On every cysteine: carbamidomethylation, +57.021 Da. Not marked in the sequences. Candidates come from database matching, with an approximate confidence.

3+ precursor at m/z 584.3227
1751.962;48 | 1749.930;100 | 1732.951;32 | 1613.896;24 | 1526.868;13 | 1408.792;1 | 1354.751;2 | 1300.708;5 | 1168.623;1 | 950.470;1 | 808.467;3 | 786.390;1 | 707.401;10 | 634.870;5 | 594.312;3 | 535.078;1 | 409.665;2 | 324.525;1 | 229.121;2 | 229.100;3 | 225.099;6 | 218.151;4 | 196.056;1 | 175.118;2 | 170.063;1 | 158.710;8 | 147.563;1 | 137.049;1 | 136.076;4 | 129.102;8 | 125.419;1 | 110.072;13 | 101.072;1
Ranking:
#1 HSLLLSSSPNRIPSSR: strong
Formula: C74H127N25O24
Monoisotopic mass: 1749.9486 Da
Mass error: -1.3 ppm
Explained intensity: 25%
Bonds covered: 6 of 15
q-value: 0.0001
Precursor neutral mass: 1749.946 Da
Order not fixed by the main ion series: S6-S15
Marked peaks:
1751.962;48 (?) | 1749.930;100 (?) | 1732.951;32 (?) | 1613.896;24 (y15) | 1526.868;13 (y14) | 1408.792;1 (?) | 1354.751;2 (?) | 1300.708;5 (y12) | 1168.623;1 (?) | 950.470;1 (?) | 808.467;3 (?) | 786.390;1 (?) | 707.401;10 (y13++) | 634.870;5 (?) | 594.312;3 (y11++) | 535.078;1 (?) | 409.665;2 (?) | 324.525;1 (?) | 229.121;2 (?) | 229.100;3 (?) | 225.099;6 (b2) | 218.151;4 (?) | 196.056;1 (?) | 175.118;2 (y1) | 170.063;1 (?) | 158.710;8 (?) | 147.563;1 (?) | 137.049;1 (?) | 136.076;4 (?) | 129.102;8 (?) | 125.419;1 (?) | 110.072;13 (immonium H) | 101.072;1 (?)

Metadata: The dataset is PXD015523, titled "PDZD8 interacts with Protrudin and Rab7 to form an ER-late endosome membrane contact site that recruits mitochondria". Organism(s): Homo sapiens. Recorded for this sample: strain: HCT116; material: cells; treatment: DSP crosslinking; extract: immunoprecipitation, on-bead tryptic digest. Cleavage enzyme: trypsin. Measured on Q Exactive Plus. Fragment m/z values are singly charged equivalents where a charge could be assigned, and as recorded otherwise.